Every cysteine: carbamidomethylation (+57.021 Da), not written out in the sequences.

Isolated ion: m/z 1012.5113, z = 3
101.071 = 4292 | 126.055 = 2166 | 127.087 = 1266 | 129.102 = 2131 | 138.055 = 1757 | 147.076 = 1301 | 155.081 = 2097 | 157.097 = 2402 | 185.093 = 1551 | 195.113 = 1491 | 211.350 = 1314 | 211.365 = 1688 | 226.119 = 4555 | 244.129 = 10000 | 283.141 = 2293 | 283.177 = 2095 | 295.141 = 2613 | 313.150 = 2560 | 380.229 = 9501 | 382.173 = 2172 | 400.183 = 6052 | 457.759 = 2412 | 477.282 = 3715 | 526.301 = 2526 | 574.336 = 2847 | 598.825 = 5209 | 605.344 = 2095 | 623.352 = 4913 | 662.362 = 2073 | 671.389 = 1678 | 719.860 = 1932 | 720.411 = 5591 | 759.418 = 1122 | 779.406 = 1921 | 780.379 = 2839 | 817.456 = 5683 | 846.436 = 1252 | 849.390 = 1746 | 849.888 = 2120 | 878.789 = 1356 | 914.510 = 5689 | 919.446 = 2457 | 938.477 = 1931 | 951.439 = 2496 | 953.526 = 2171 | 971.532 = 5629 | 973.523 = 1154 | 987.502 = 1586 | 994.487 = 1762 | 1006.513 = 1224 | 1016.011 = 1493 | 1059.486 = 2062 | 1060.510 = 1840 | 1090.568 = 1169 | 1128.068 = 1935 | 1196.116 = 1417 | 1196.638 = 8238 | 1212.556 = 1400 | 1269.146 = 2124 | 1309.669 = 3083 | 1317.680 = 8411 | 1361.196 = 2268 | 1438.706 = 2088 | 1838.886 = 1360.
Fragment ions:
mz,ion
147.076,y1 +Q
244.129,y2 +P
526.301,y5 +PGK
623.352,y6 +P
720.411,y7 +P
817.456,y8 +P
914.510,y9 +P
457.759,y9++
971.532,y10 +G
1196.638,y12 +PQ
598.825,y12++
938.477,y19++
1128.068,y23++
1269.146,y26++ +PGK
1317.680,y27++ +P
1361.196,y28++ +S
226.119,y2-H2O
1006.513,precursor-H2O+++
127.087,internal-PG-CO
155.081,internal-PG
157.097,internal-SP-CO
185.093,internal-SP
195.113,internal-PP
283.141,internal-PQG
283.177,internal-PGK
380.229,internal-PPGK
477.282,internal-PPGKP
574.336,internal-PPPPGK
605.344,internal-PPGKPQ
101.071,Imm-Q
Match: SARSPPGKPQGPPPQGGNQ[Deamidated]PQGPPPPPGKPQ
Posterior probability: 30%
Next best: SARSPPGKPQGPPPQ[Deamidated]GGNQPQGPPPPPGKPQ (confidence 25%); SARSPPGKPQGPPPQGGN[Deamidated]QPQGPPPPPGKPQ (confidence 20%); SARSPPGKPQ[Deamidated]GPPPQGGNQPQGPPPPPGKPQ (confidence 10%)
Taxon: Homo sapiens

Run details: Species: Homo sapiens. Fragmentation type: HCD.